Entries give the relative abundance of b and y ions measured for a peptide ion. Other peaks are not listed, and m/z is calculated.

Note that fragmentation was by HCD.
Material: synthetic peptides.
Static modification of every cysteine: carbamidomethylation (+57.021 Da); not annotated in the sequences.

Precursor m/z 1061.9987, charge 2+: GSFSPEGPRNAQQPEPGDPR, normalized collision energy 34
- [175.1190,73] y1
- [272.1717,999] y2
- [379.1612,3] b4
- [541.2729,29] y5
- [759.8740,16] y14^2
- [767.3682,9] y7
- [915.4319,5] b9
- [1029.4749,6] b10
- [1228.5706,7] b12
- [1356.6292,14] b13
- [1582.7245,39] b15
- [1736.7987,4] b17
- [1851.8257,328] b18

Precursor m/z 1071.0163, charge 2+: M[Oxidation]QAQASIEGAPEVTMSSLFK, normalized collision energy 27
- [147.1128,54] y1
- [276.1013,294] b2
- [347.1384,178] b3
- [475.1969,140] b4
- [546.2341,370] b5
- [633.2661,85] b6
- [712.3698,71] y6
- [813.4175,100] y7
- [875.3928,93] b8
- [1003.4513,132] b10
- [1138.5813,999] y10
- [1209.6184,103] y11
- [1266.6399,476] y12
- [1395.6825,698] y13
- [1508.7665,256] y14
- [1595.7986,393] y15
- [1666.8357,295] y16

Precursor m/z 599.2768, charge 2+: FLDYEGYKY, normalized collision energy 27
- [182.0812,56] y1
- [261.1598,241] b2
- [310.1761,177] y2
- [376.1867,172] b3
- [411.6871,5] y6^2
- [473.2395,39] y3
- [525.7426,13] y8^2
- [530.2609,146] y4
- [539.2500,9] b4
- [659.3035,119] y5
- [668.2926,12] b5
- [725.3141,13] b6
- [822.3668,203] y6
- [888.3774,21] b7
- [937.3938,999] y7
- [1016.4724,7] b8
- [1050.4779,210] y8

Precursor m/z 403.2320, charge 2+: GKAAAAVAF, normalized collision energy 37
- [166.0863,999] y1
- [186.1237,103] b2
- [237.1234,185] y2
- [257.1608,107] b3
- [328.1979,105] b4
- [399.2350,131] b5
- [470.2722,300] b6
- [569.3406,99] b7

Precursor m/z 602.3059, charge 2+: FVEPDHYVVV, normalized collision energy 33
- [118.0863,330] y1
- [217.1547,460] y2
- [247.1441,999] b2
- [363.1663,75] b6^2
- [376.1867,143] b3
- [444.6980,177] b7^2
- [494.2322,49] b8^2
- [588.2664,18] b5
- [616.3453,84] y5
- [725.3253,284] b6
- [731.3723,26] y6
- [828.4250,218] y7
- [888.3887,583] b7
- [957.4677,202] y8
- [987.4570,615] b8
- [1056.5360,44] y9
- [1086.5255,131] b9

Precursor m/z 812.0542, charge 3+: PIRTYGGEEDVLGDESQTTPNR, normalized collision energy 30
- [175.1190,37] y1
- [193.6110,5] y3^2
- [211.1441,22] b2
- [244.1348,2] y4^2
- [289.1619,14] y2
- [358.6879,4] y6^2
- [367.2452,40] b3
- [373.2032,3] b7^2
- [386.2146,433] y3
- [402.2039,3] y7^2
- [437.7245,67] b8^2
- [468.2929,16] b4
- [487.2623,174] y4
- [502.2458,89] b9^2
- [552.7495,14] y10^2
- [559.7593,999] b10^2
- [588.3100,224] y5
- [609.2914,174] y11^2
- [609.2935,174] b11^2
- [631.3562,42] b5
- [658.8257,3] y12^2
- [665.8355,16] b12^2
- [688.3777,29] b6
- [694.3463,6] b13^2
- [716.3686,96] y6
- [745.3992,26] b7
- [751.8597,40] b14^2
- [803.4006,206] y7
- [816.3810,15] b15^2
- [859.8970,12] b16^2
- [874.4418,67] b8
- [923.9263,6] b17^2
- [932.4432,108] y8
- [974.4501,5] b18^2
- [1003.4843,41] b9
- [1047.4701,101] y9
- [1104.4916,505] y10
- [1118.5112,357] b10
- [1217.5757,344] y11
- [1217.5797,344] b11
- [1316.6440,10] y12
- [1330.6637,59] b12
- [1387.6852,16] b13
- [1431.6710,8] y13
- [1502.7122,19] b14
- [1631.7548,9] b15
- [1718.7867,5] b16

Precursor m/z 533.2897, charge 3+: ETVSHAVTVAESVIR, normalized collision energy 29
- [175.1190,145] y1
- [194.1394,11] y3^2
- [231.0975,37] b2
- [237.6554,15] y4^2
- [288.2030,148] y2
- [302.1767,16] y5^2
- [313.1506,11] b6^2
- [337.6952,78] y6^2
- [362.6848,18] b7^2
- [387.2294,22] y7^2
- [387.2714,147] y3
- [413.2087,58] b8^2
- [437.7533,13] y8^2
- [462.7429,30] b9^2
- [474.3035,766] y4
- [498.2614,23] b10^2
- [554.2569,17] b5
- [591.3355,35] y11^2
- [603.3461,803] y5
- [606.2988,9] b12^2
- [625.2940,75] b6
- [634.8515,35] y12^2
- [674.3832,999] y6
- [684.3857,102] y13^2
- [724.3624,109] b7
- [734.9095,33] y14^2
- [773.4516,161] y7
- [825.4101,174] b8
- [874.4993,127] y8
- [924.4785,54] b9
- [973.5677,21] y9
- [995.5156,39] b10
- [1044.6047,13] y10

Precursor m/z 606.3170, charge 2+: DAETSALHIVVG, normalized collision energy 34
- [175.1077,830] y2
- [187.0713,999] b2
- [274.1761,23] y3
- [316.1139,409] b3
- [413.1905,131] b8^2
- [417.1616,120] b4
- [469.7325,39] b9^2
- [504.1936,16] b5
- [519.2667,17] b10^2
- [524.3191,124] y5
- [575.2308,66] b6
- [637.4032,31] y6
- [688.3148,82] b7
- [708.4403,48] y7
- [795.4723,96] y8
- [825.3737,507] b8
- [896.5200,128] y9
- [938.4578,535] b9
- [1025.5626,55] y10
- [1037.5262,418] b10